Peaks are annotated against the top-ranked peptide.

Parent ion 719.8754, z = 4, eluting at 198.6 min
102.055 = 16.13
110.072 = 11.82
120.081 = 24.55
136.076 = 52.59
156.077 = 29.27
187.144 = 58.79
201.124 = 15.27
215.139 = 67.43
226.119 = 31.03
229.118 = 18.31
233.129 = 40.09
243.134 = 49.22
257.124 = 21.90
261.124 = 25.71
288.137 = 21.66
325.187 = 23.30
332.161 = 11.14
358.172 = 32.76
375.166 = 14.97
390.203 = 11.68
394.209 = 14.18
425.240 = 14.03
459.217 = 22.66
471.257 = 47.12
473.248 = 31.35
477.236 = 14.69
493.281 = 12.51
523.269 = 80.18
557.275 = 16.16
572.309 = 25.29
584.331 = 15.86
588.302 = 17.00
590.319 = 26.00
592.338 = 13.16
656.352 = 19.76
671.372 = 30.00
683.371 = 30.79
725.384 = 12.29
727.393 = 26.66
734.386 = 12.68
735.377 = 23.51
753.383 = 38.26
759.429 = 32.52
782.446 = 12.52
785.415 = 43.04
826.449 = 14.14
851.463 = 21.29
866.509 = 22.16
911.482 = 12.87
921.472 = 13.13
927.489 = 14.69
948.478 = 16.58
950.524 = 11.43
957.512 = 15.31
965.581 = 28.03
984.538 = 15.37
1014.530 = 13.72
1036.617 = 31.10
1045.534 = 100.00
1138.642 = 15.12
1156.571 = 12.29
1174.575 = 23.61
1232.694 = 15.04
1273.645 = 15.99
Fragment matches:
- 156.08: y1
- 257.12: y2
- 358.17: y3
- 471.26: y4
- 671.37: y6
- 785.42: y7
- 948.48: y8
- 1045.53: y9
- 523.27: y9^2
- 1174.58: y10
- 1273.65: y11
- 243.13: b2
- 390.20: b3
- 477.24: b4
- 590.32: b5
- 753.38: b6
- 921.47: b8
- 1156.57: y10-18
- 572.31: b5-18
- 735.38: b6-18
- 215.14: a2
- 725.38: a6
- 201.12: internal SI
- 226.12: internal PQ
- 229.12: internal VE
- 233.13: internal YP-28
- 261.12: internal YP
- 325.19: internal PQV
- 332.16: internal YPA
- 375.17: internal PYN
- 394.21: internal PAPQ
- 425.24: internal VVEP
- 493.28: internal PAPQV
- 102.06: imm. E
- 110.07: imm. H
- 120.08: imm. F
- 136.08: imm. Y
Sequences that fit:
1. LEFSIYPAPQVSTAVVEPYNSILTTH [99%]
Formula: C133H202N30O41
Calculated monoisotopic mass: 2875.4644 Da
Error: +2.8 ppm
Share of listed intensity explained: 65%
Bond coverage: 16 of 25
Neutral mass: 2875.472 Da
Order not shown by the fragments: L1-E2, P7-A8, P9-V15, S21-I22

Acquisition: Sample species: Homo sapiens. Experimental condition: material: prostate tissue, FFPE radical prostatectomy; extract: whole cell protein extract, FASP digest; method: super-SILAC spike-in, SAX fractionation, Q Exactive. Acquired with HCD fragmentation.